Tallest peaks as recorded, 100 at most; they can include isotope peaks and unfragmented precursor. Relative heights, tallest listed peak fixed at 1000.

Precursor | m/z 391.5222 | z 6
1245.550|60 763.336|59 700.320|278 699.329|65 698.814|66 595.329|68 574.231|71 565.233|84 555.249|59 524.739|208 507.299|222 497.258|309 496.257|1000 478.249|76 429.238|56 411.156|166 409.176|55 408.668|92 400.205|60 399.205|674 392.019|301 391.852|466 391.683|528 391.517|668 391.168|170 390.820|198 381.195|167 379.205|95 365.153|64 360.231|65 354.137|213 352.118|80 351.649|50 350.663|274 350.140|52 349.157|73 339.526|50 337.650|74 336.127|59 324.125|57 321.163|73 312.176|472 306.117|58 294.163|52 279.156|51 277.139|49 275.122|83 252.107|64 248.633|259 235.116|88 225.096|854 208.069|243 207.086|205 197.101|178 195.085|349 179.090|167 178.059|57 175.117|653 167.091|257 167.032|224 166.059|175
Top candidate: SHEGPGHGGPHGHRPHDVPSHR
Match probability: 0.99
Mods: none
Monoisotopic mass: 2343.0866 Da
Share of listed intensity explained: 72%
Taxon: Rattus norvegicus
Identified fragments:
| m/z | ion |
|---|---|
| 167.091 | int(GH-CO) |
| 175.117 | y1 |
| 195.085 | int(GH) |
| 197.101 | a2 |
| 207.086 | b2-H2O |
| 225.096 | b2 |
| 235.116 | int(PH) |
| 248.633 | y4²⁺ |
| 252.107 | int(GHG) |
| 294.163 | y2-H2O |
| 306.117 | int(HEG-H2O) |
| 312.176 | y2 |
| 324.125 | int(HEG) |
| 336.127 | b3-H2O |
| 349.157 | int(GPGH) |
| 350.140 | int(PHD) |
| 351.649 | b7²⁺ |
| 354.137 | b3 |
| 381.195 | y3-H2O |
| 391.517 | precursor⁶⁺ |
| 391.683 | precursor⁶⁺ isotope |
| 391.852 | precursor⁶⁺ 2nd isotope |
| 392.019 | precursor⁶⁺ 3rd isotope |
| 399.205 | y3 |
| 400.205 | y3 isotope |
| 408.668 | b9²⁺ |
| 411.156 | b4 |
| 478.249 | y4-H2O |
| 496.257 | y4 |
| 497.258 | y4 isotope |
| 565.233 | b6 |
| 595.329 | y5 |

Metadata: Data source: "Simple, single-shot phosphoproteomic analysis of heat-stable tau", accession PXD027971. The study covers Macaca mulatta and Rattus norvegicus. Cleaved with trypsin. Data were collected on Q Exactive.